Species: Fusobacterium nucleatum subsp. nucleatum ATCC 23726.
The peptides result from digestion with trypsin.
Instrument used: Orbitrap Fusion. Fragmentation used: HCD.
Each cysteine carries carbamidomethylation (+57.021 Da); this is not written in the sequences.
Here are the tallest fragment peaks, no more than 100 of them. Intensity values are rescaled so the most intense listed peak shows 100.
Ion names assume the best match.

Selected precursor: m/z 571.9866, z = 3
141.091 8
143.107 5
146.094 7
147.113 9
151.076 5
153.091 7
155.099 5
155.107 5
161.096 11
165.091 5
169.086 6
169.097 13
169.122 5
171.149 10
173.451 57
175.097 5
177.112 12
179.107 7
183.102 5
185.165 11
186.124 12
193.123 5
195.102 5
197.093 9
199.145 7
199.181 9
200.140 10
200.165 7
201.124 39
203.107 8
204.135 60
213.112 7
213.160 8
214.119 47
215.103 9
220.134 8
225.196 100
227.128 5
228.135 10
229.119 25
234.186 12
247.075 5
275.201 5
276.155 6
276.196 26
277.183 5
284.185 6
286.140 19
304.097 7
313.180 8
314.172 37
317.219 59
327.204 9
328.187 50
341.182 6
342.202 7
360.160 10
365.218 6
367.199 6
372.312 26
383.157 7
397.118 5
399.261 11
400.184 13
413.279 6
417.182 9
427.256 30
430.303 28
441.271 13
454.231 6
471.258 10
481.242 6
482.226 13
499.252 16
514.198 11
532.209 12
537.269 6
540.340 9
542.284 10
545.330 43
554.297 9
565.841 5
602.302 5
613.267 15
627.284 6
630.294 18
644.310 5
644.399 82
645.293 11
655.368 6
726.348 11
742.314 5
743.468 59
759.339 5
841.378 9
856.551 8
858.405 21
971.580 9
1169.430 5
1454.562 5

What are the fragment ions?
147.11 -> y_1; 204.14 -> y_2; 317.22 -> y_3; 430.30 -> y_4; 545.33 -> y_5; 644.40 -> y_6; 743.47 -> y_7; 856.55 -> y_8; 971.58 -> y_9; 214.12 -> b_2; 327.20 -> b_3; 499.25 -> b_5; 630.29 -> b_6; 858.41 -> b_8; 413.28 -> y_4-NH3; 197.09 -> b_2-NH3; 367.20 -> b_4-NH3; 481.24 -> b_5-H2O; 482.23 -> b_5-NH3; 613.27 -> b_6-NH3; 726.35 -> b_7-NH3; 841.38 -> b_8-NH3; 186.12 -> a_2; 471.26 -> a_5; 602.30 -> a_6; 286.14 -> internal LGD; 304.10 -> internal GDM; 314.17 -> internal VVD; 328.19 -> internal DIV; 342.20 -> internal LDI; 360.16 -> internal DML; 400.18 -> internal NLGD; 417.18 -> internal LGDM; 427.26 -> internal DIVV; 441.27 -> internal LDIV

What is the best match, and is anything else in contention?
VNLGDMLDIVVDIIGK 99%

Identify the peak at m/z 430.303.
The ion y_4 gives the peak at m/z 430.303; it corresponds to the last 4 residues (IIGK), charge 1+.

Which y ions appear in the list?
y1, y2, y3, y4, y5, y6, y7, y8 and y9.